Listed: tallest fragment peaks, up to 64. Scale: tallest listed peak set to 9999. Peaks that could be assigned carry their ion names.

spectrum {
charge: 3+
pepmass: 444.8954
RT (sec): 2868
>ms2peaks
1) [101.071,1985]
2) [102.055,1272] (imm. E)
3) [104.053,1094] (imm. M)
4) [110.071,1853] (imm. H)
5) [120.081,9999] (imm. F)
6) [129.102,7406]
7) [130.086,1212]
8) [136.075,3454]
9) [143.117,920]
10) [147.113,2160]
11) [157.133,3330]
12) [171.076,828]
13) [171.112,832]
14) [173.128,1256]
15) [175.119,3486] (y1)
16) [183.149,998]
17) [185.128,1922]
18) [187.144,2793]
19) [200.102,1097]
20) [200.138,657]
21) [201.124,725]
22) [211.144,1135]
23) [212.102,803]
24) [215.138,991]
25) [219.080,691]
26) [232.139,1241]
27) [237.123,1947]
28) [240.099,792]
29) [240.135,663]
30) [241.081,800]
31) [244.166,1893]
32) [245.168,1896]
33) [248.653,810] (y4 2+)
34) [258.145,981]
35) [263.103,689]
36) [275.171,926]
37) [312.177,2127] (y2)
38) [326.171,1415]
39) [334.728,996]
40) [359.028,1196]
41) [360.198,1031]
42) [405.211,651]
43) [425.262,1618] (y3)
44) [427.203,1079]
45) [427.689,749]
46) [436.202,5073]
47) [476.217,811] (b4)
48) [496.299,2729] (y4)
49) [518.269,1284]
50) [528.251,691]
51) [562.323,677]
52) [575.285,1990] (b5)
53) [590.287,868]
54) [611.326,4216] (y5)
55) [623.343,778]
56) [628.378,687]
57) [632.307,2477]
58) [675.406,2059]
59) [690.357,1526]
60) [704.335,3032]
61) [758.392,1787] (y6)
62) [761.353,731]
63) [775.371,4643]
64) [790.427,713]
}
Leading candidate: M(+15.99)KAEVFDALHR
How sure: 98%
Alternative assignments: none
Molecular formula: C58H93N17O17S; Calculated monoisotopic mass: 1331.6656 Da; Explained intensity: 30%; Backbone bonds with an ion: 7 of 10; Taxon: Bacteroides intestinalis; Neutral mass: 1331.664 Da; Order not shown by the fragments: M1-E4

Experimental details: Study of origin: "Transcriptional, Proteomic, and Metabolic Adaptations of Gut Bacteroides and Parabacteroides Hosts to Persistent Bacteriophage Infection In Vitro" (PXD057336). Proteins were digested with trypsin. Acquisition: HCD on Orbitrap Exploris 480.